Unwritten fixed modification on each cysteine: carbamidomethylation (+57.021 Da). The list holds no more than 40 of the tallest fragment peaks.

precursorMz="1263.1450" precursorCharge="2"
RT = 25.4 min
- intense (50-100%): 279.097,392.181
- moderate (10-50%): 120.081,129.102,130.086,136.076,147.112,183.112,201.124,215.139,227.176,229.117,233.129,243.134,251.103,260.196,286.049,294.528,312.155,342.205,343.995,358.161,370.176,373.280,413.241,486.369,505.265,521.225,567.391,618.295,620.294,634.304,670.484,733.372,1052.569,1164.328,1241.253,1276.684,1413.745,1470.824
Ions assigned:
147.112 y1
260.196 y2
373.280 y3
486.369 y4
670.484 y6
279.097 b2
392.181 b3
505.265 b4
634.304 b5
733.372 b6
129.102 y1-H2O
130.086 y1-NH3
1470.824 y14-CH4SO
251.103 a2
201.124 int. EV-CO
215.139 int. LE-CO
227.176 int. IL
229.117 int. EV
243.134 int. LE
358.161 int. EVE
413.241 int. LDAL
136.076 Imm-Y
Top candidate: DYILEVEEGSDMM(ox)VLDALILLK
Confidence: 0.50
Close rivals: DYILEVEEGSDM(ox)MVLDALILLK - 0.40
These differ only in where the modification sits.
Protein match: Succinate dehydrogenase iron-sulfur subunit (VC_2088, Q9KQB2) | Location: 22-43 | Species: Vibrio cholerae | Neutral mass: 2524.275 Da

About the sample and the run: Sample organism: Vibrio cholerae O1 biovar El Tor str. N16961. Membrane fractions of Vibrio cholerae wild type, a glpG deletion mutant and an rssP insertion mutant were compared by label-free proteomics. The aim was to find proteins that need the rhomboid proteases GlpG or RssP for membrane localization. Peptides were produced with trypsin as the protease. The instrument was Orbitrap Fusion Lumos.